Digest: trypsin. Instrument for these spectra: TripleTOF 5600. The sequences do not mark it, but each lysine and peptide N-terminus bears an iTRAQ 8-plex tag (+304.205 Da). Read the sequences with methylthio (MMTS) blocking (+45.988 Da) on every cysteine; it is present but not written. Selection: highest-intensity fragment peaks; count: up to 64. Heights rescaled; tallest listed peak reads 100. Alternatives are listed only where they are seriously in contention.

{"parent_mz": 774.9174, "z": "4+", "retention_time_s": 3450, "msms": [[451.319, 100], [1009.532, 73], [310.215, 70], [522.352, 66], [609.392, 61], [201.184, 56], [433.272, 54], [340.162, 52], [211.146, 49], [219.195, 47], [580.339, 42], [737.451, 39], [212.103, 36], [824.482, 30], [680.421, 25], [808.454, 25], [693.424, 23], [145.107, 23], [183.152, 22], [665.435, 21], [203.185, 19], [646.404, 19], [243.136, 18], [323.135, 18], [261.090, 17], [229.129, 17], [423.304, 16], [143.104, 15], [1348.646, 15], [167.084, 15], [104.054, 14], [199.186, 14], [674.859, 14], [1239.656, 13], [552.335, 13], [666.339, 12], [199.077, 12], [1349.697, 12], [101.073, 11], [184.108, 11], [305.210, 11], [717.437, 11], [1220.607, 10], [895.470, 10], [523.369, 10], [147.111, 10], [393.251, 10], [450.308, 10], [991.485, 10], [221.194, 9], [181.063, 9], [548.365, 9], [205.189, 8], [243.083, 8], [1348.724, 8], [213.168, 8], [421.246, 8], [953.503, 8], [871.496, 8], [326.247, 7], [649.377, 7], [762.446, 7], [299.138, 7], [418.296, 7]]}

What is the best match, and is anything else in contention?
QFIDSNPNQPLVILEMESGASAK [confident, 99%]

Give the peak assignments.
y1: 451.32
y2: 522.35
y3: 609.39
y4: 680.42
y5: 737.45
y6: 824.48
y7: 953.50
b1: 433.27
b2: 580.34
b3: 693.42
b4: 808.45
b5: 895.47
b6: 1009.53
b8: 1220.61
a2: 552.34
a3: 665.44
internal-NP-CO: 184.11
internal-PL: 211.15
internal-NP: 212.10
internal-LE: 243.14
internal-EM: 261.09
internal-PLV: 310.22
internal-PNQ: 340.16
immonium M: 104.05

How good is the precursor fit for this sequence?
Referenced to the computed m/z of 774.9178, the error is -0.6 ppm.

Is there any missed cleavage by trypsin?
The peptide contains none.